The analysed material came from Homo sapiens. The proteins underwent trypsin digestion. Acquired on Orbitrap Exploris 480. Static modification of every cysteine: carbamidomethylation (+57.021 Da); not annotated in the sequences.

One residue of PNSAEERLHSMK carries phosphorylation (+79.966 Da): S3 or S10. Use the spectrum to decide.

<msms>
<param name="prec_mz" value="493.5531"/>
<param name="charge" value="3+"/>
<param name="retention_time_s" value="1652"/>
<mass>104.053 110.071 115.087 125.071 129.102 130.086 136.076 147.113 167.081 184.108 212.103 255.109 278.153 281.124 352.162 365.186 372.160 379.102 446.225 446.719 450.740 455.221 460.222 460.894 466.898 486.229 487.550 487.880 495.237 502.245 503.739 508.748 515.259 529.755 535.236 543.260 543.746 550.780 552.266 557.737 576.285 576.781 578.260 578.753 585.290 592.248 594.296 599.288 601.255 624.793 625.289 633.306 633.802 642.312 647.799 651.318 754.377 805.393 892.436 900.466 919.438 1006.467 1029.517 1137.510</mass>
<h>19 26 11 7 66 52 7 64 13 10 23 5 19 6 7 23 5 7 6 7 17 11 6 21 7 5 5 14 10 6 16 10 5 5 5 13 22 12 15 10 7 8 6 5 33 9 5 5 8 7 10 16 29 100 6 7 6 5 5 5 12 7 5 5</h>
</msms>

The evidence from y_3 at 365.186, y_7^2 at 450.740 and y_9^2 at 550.780 fits S3 and not S10. Answer: S3 (PNS(ph)AEERLHSMK).

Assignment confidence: 99%
Peak assignments: 642.312 (y_11-H3PO4^2); 129.102 (y_1-H2O); 147.113 (y_1); 130.086 (y_1-NH3); 585.290 (y_10-H3PO4^2); 110.071 (Imm-H); 365.186 (y_3); 212.103 (b_2); 460.894 (parent-H3PO4^3); 104.053 (Imm-M); 278.153 (y_2); 450.740 (y_7^2); 552.266 (b_10-H3PO4^2); 487.880 (parent-NH3^3); 550.780 (y_9^2); 557.737 (b_9^2); 184.108 (a_2); 508.748 (b_9-H3PO4^2); 592.248 (b_10-H2O^2); 601.255 (b_10^2); 379.102 (b_3); 352.162 (b_4-H3PO4); 281.124 (b_3-H3PO4); 502.245 (y_4); 515.259 (y_8^2); 900.466 (y_7); 486.229 (int(AEER)); 1029.517 (y_8); 487.550 (parent-H2O^3)